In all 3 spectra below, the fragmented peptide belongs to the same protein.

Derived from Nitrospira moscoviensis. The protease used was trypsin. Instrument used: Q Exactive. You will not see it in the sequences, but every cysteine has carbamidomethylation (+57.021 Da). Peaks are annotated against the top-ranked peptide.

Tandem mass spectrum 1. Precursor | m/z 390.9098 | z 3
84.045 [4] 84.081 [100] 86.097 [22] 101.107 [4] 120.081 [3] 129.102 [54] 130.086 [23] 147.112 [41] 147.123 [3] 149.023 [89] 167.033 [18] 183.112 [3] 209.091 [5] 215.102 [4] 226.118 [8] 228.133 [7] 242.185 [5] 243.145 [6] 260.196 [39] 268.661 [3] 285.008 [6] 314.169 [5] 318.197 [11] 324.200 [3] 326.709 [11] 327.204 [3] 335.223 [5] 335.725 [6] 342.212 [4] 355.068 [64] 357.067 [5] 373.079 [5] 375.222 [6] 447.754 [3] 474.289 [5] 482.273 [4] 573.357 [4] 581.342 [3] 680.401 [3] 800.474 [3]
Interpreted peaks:
147.11,y1 +K
260.20,y2 +L
375.22,y3 +D
474.29,y4 +V
573.36,y5 +V
243.15,b2 +KN
129.10,y1-H2O
130.09,y1-NH3
242.19,y2-H2O
226.12,b2-NH3
581.34,b5-NH3
680.40,b6-NH3
447.75,b8-NH3(2+)
101.11,a1
314.17,int VVD
342.21,int NKV
84.05,Q-NH3 immonium
84.08,K-NH3 immonium
86.10,L/I immonium
ID: KNKVQVVDLK
Posterior probability: 0.98
Close rivals: none in contention

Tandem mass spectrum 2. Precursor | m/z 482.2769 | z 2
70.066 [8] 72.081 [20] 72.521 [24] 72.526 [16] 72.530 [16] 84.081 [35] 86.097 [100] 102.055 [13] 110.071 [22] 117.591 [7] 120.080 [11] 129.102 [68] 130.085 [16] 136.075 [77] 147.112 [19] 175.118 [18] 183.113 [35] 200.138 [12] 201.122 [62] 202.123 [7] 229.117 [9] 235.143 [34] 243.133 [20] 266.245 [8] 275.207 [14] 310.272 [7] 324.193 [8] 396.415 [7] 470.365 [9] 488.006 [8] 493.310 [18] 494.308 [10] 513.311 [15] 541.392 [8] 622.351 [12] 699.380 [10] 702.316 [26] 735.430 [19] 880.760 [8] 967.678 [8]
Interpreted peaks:
147.11,y1 +K
275.21,y2 +K
493.31,y4 +FA
622.35,y5 +E
735.43,y6 +L
229.12,b2 +EV
129.10,y1-H2O
130.09,y1-NH3
324.19,b3-H2O
102.06,a1
201.12,a2
72.08,V immonium
84.08,K-NH3 immonium
86.10,L/I immonium
120.08,F immonium
ID: EVLEFAKK
Posterior probability: 0.99
Close rivals: none in contention

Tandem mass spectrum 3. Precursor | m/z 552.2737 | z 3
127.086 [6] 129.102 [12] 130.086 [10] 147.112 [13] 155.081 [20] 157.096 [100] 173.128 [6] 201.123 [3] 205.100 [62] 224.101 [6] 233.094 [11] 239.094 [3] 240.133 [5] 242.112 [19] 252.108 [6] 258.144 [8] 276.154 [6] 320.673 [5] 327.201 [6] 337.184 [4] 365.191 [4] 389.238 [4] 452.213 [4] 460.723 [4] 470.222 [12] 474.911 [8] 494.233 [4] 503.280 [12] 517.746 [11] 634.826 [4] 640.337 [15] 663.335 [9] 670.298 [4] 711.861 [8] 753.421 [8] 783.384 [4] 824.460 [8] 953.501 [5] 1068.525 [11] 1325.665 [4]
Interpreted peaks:
147.11,y1 +K
276.15,y2 +E
389.24,y3 +L
503.28,y4 +N
640.34,y5 +H
320.67,y5(2+)
753.42,y6 +L
824.46,y7 +A
953.50,y8 +E
1068.53,y9 +D
634.83,y11(2+) +SL
1325.67,y12 +G
663.34,y12(2+)
711.86,y13(2+) +P
474.91,y13(3+)
233.09,b2 +TM
129.10,y1-H2O
130.09,y1-NH3
258.14,y2-H2O
205.10,a2
127.09,int PG-CO
155.08,int PG
173.13,int SL-CO
201.12,int SL
224.10,int PGS-H2O
242.11,int PGS
252.11,int HN
365.19,int LHN
470.22,int PGSLD
494.23,int HNLE
ID: TMPGSLDEALHNLEK
Posterior probability: 0.99
Close rivals: none in contention

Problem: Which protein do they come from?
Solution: Glutamine synthetase (glnA, A0A0K2G9R8).

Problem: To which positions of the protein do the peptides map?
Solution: EVLEFAKK (5-12), KNKVQVVDLK (12-21), TMPGSLDEALHNLEK (409-423).

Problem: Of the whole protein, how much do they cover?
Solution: Covered residues: 32/469 (7%).